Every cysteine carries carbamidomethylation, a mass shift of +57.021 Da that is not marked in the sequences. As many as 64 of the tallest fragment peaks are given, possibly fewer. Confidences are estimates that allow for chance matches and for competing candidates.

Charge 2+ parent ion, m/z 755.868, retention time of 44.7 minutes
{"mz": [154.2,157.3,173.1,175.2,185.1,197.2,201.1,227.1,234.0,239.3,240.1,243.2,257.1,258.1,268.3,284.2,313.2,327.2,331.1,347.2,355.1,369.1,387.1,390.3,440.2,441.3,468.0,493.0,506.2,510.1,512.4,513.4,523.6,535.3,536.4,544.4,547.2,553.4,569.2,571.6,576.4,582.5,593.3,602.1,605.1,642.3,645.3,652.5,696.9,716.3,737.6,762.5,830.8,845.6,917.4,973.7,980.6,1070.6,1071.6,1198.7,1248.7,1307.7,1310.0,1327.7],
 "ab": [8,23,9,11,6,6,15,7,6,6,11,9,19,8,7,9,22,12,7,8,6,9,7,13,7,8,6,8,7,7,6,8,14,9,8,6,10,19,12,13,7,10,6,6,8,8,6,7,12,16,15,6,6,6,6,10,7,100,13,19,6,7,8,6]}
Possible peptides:
  AIQQPEQYYGTGR (prob. 99%)
Molecular formula: C66H99N19O22
Backbone bonds with an ion: 8 of 12
Labelled peaks:
a2	157.3
y1	175.2
b2	185.1
b3	313.2
y4	390.3
b4	441.3
y5-H2O	535.3
y5	553.4
y6	716.3
y8	973.7
y9	1070.6
y9 isotope	1071.6
y10	1198.7

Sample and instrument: The digest was prepared with trypsin. How were the ions fragmented? By HCD. The fragment scans are low resolution (about ±0.5 m/z).